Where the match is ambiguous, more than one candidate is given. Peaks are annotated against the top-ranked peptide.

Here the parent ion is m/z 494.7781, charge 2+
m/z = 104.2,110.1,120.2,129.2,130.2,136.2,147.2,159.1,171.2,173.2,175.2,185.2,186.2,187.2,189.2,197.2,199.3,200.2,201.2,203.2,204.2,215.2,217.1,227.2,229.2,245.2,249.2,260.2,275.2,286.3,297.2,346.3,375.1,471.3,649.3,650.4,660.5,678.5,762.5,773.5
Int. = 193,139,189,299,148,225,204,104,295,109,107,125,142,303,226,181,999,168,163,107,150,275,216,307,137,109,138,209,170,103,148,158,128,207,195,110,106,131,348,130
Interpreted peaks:
104.2 → immonium M
129.2 → y1-H2O
147.2 → y1
186.2 → y2-H2O
187.2 → y2-NH3
199.3 → a2
204.2 → y2
227.2 → b2
275.2 → y3
346.3 → y4
649.3 → y7
650.4 → y7 isotope
762.5 → y8
ID: LILGMDAAGK - confident
Formula: C43H77N11O13S
Explained intensity: 45%
Backbone bonds with an ion: 6 of 9
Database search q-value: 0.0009
Measured neutral mass: 987.542 Da

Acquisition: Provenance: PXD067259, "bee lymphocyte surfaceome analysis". The sample derives from Apis mellifera. Protease for the digest: trypsin. Acquired on Orbitrap Exploris 240 with HCD. Fragments were measured at unit resolution, so match them within 0.5 m/z.